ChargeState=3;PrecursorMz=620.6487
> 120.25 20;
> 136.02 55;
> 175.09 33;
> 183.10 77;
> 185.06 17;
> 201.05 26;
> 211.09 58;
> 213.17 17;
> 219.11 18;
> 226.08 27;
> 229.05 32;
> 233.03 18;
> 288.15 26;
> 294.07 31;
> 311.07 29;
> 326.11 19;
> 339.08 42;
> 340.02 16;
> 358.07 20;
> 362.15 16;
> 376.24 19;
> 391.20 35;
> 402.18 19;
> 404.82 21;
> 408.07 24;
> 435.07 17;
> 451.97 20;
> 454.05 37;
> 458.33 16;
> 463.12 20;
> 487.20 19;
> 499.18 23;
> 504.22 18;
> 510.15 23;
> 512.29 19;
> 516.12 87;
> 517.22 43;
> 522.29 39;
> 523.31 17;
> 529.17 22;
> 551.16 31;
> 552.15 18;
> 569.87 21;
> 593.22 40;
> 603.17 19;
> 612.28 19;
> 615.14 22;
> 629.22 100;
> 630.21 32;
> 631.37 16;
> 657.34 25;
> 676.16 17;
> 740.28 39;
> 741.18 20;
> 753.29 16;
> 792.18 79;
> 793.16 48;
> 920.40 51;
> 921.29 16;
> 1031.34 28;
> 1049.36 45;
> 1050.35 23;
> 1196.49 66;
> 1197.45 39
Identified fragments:
175.09  y1 +R
288.15  y2 +L
402.18  y3 +N
516.12  y4 +N
629.22  y5 +I
792.18  y6 +Y
920.40  y7 +Q
1049.36  y8 +E
1196.49  y9 +F
226.08  b2 +(-nh3)-QN
339.08  b3 +L
454.05  b4 +D
551.16  b5 +P
499.18  y4-NH3
612.28  y5-NH3
311.07  a3
136.02  imm Y
630.21  y5 isotope
793.16  y6 isotope
921.29  y7 isotope
1050.35  y8 isotope
1197.45  y9 isotope
Candidate: (-nh3)-QNLDPLFEQYINNLR
Match probability: 99%
Elemental formula: C84H126N22O26
Intensity explained: 47%
Cleavages seen: 13 of 14
Protein's organism: Mus musculus
Neutral mass: 1858.924 Da
Stretches of unproven order: Q1-N2

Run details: The material is from Mus musculus. MS/MS acquired on Orbitrap Fusion Lumos. Fragment m/z values are accurate only to about 0.5.